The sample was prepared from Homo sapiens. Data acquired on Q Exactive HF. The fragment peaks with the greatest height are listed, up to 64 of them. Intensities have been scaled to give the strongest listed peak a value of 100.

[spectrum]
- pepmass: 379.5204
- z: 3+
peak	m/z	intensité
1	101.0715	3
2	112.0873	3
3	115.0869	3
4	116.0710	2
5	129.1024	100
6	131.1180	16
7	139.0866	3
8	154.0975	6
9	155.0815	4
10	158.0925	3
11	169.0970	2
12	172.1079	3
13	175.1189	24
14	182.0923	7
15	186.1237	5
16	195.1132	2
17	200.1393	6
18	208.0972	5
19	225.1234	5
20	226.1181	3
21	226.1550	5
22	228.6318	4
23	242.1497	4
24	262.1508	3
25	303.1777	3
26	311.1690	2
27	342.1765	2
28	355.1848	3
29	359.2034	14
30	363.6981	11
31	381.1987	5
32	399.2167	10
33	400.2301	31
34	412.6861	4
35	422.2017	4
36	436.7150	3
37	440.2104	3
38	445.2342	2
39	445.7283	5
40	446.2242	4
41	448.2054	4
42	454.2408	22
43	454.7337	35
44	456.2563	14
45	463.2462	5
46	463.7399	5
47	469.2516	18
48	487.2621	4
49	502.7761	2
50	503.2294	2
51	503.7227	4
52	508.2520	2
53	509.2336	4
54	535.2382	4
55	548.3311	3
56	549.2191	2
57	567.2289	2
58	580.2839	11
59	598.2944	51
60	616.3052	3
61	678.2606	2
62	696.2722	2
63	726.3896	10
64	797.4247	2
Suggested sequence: LQAKES(+79.97)PQR
Chance of being right: 99%
PTMs: phosphorylation on S6
Chemical formula: C44H78N15O18P
Monoisotopic mass: 1135.5387 Da
Neutral mass: 1135.539 Da
Ions assigned:
mz,ion
175.1189,y1
303.1777,y2
400.2301,y3
567.2289,y4
696.2722,y5
412.6861,y6^2
448.2054,y7^2
242.1497,b2
158.0925,y1-NH3
469.2516,y4-H3PO4
549.2191,y4-H2O
598.2944,y5-H3PO4
678.2606,y5-H2O
726.3896,y6-H3PO4
363.6981,y6-H3PO4^2
797.4247,y7-H3PO4
399.2167,y7-H3PO4^2
463.2462,y8-H3PO4^2
503.2294,y8-H2O^2
503.7227,y8-NH3^2
225.1234,b2-NH3
101.0715,immonium Q
112.0873,immonium R-NH3
463.7399,y8-H3PO4^2 13C